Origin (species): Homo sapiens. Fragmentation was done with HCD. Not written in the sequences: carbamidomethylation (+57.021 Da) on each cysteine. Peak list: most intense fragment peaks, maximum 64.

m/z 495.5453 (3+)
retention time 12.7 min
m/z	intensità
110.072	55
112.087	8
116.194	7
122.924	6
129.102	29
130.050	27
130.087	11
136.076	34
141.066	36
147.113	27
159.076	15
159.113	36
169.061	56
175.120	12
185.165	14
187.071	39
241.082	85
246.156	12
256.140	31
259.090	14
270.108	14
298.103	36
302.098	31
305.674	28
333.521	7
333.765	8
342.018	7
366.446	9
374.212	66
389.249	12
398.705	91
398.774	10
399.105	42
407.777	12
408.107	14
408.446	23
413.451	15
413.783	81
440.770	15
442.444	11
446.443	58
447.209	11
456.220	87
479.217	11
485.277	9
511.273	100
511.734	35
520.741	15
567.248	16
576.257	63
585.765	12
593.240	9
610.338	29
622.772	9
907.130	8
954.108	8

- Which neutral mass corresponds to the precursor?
  Mass (neutral) 1483.614 Da, computed as (m/z − 1.00728) × 3.

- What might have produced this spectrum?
  EGEEEN(deam)GEVHQAR
Confidence: 0.99
Competing matches: none found

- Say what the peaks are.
  175.120 [y1]; 246.156 [y2]; 374.212 [y3]; 511.273 [y4]; 256.140 [y4(2+)]; 610.338 [y5]; 305.674 [y5(2+)]; 398.705 [y7(2+)]; 456.220 [y8(2+)]; 520.741 [y9(2+)]; 187.071 [b2]; 511.734 [y9-H2O(2+)]; 576.257 [y10-H2O(2+)]; 169.061 [b2-H2O]; 298.103 [b3-H2O]; 159.076 [a2]; 302.098 [internal EN(deam)G]; 110.072 [imm H]; 112.087 [imm R-NH3]

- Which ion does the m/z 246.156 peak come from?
  The identity of the m/z 246.156 peak is y2: the last 2 residues (AR), charge 1+.

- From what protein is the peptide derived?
  Eukaryotic translation initiation factor 2D (EIF2D, P41214), residues 221 to 233.

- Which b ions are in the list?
  b2.